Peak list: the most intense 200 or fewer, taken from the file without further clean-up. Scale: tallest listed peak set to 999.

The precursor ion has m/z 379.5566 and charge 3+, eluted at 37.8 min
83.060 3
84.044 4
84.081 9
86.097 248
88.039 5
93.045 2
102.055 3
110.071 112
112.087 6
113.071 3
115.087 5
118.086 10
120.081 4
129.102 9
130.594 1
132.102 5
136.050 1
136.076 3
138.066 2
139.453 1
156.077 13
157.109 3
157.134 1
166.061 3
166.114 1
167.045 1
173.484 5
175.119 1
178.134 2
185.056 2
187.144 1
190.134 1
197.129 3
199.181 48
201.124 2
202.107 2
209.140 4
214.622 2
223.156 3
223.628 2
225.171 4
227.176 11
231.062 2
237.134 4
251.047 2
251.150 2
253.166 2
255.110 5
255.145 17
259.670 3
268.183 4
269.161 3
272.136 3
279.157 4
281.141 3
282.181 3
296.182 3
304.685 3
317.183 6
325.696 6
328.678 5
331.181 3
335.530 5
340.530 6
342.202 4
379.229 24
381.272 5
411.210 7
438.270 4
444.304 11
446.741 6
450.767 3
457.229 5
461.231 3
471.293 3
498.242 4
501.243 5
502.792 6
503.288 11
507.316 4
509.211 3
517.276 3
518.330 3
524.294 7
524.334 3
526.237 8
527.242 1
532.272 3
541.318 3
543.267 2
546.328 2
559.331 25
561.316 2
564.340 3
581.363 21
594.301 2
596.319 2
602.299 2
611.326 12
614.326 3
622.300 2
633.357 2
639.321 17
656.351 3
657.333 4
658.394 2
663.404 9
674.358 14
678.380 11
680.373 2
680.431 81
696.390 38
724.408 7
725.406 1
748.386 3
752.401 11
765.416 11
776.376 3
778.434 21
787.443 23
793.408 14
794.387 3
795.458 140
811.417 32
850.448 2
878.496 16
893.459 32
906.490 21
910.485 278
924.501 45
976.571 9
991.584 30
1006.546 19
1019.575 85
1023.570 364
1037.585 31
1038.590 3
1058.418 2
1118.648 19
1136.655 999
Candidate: LIDDRRIHV
Reliability: 0.99
PTMs: none | Precursor mass error: +1.6 ppm | Share of listed intensity explained: 79% | Bond coverage: 7 of 8 | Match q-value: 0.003 | Protein match: Peptidyl-prolyl cis-trans isomerase-like 4 (PPIL4, Q8WUA2) | Measured neutral mass: 1135.648 Da
Fragment annotation:
118.086: y1
255.145: y2
524.334: y4
680.431: y5
795.458: y6
910.485: y7
1023.570: y8
227.176: b2
342.202: b3
457.229: b4
1019.575: b8
237.134: y2-H2O
663.404: y5-NH3
778.434: y6-NH3
893.459: y7-NH3
446.741: y7-H2O^2
1006.546: y8-NH3
503.288: y8-H2O^2
752.401: b6-NH3
199.181: a2
991.584: a8
1136.655: parent
223.156: int. IH-CO
231.062: int. DD
251.150: int. IH
272.136: int. DR
541.318: int. DRRI
543.267: int. DDRR
86.097: immonium L/I
88.039: immonium D
110.071: immonium H
112.087: immonium R-NH3

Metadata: Species sampled: Homo sapiens. Sample conditions: run type: fraction series; strain: SK-N-MC expressing HLA-A*02:01; material: cells; health: Ewing sarcoma; treatment: untreated; extract: HLA class I peptides (bb7.2 immunoprecipitation); fraction: 7. Peptides analyzed as is, no protease digest. Spectra from Orbitrap Fusion.